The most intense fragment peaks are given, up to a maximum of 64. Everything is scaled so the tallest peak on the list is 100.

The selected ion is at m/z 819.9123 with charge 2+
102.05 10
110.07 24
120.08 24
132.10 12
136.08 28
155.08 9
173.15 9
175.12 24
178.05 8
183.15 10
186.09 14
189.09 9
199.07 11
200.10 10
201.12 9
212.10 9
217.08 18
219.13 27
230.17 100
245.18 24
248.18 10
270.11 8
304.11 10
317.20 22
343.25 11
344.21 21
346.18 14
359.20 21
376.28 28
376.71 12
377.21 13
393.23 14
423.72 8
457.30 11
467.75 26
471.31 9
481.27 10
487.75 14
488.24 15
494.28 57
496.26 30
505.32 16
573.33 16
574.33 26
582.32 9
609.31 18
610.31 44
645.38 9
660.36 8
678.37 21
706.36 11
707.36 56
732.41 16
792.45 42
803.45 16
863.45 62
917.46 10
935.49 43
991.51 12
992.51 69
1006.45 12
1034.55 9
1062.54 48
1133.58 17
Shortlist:
1. [TMT6plex]-YTPSGQAGAAASESL (confidence 0.99)
PTMs: a TMT 6/10/11-plex tag on the N-terminus
Theoretical neutral mass: 1637.8100 Da
Bonds covered: 9 of 14
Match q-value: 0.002
Peptide ends: one end was not made by the enzyme
Stretches of unproven order: P3-S4, G5-Q6, A7-G8, A11-E13
Matched peaks:
102.05 10 immonium E
110.07 24 n/a
120.08 24 n/a
132.10 12 y1
136.08 28 immonium Y
155.08 9 n/a
173.15 9 n/a
175.12 24 n/a
178.05 8 n/a
183.15 10 n/a
186.09 14 n/a
189.09 9 n/a
199.07 11 n/a
200.10 10 int(AGA)
201.12 9 y2-18
212.10 9 n/a
217.08 18 n/a
219.13 27 y2
230.17 100 tag ion
245.18 24 n/a
248.18 10 n/a
270.11 8 n/a
304.11 10 int(SES)
317.20 22 n/a
343.25 11 n/a
344.21 21 n/a
346.18 14 n/a
359.20 21 n/a
376.28 28 n/a
376.71 12 n/a
377.21 13 n/a
393.23 14 b1
423.72 8 n/a
457.30 11 n/a
467.75 26 n/a
471.31 9 n/a
481.27 10 n/a
487.75 14 n/a
488.24 15 n/a
494.28 57 b2
496.26 30 n/a
505.32 16 n/a
573.33 16 b3-18
574.33 26 n/a
582.32 9 n/a
609.31 18 n/a
610.31 44 n/a
645.38 9 n/a
660.36 8 b4-18
678.37 21 b4
706.36 11 n/a
707.36 56 n/a
732.41 16 n/a
792.45 42 n/a
803.45 16 n/a
863.45 62 b6
917.46 10 b7-17
935.49 43 n/a
991.51 12 b8
992.51 69 n/a
1006.45 12 n/a
1034.55 9 a9
1062.54 48 b9
1133.58 17 b10

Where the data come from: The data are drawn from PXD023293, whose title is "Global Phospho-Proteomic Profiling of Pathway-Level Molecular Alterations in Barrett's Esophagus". The sample under study is from Homo sapiens. The sample: material: esophageal biopsy; multiplexed: Barrett's esophagus, paired adjacent normal and non-Barrett's control biopsies. Protease used: trypsin. Instrument for these spectra: Q Exactive HF-X. Processing: isotope clusters collapsed and converted to charge 1; other peaks left as measured.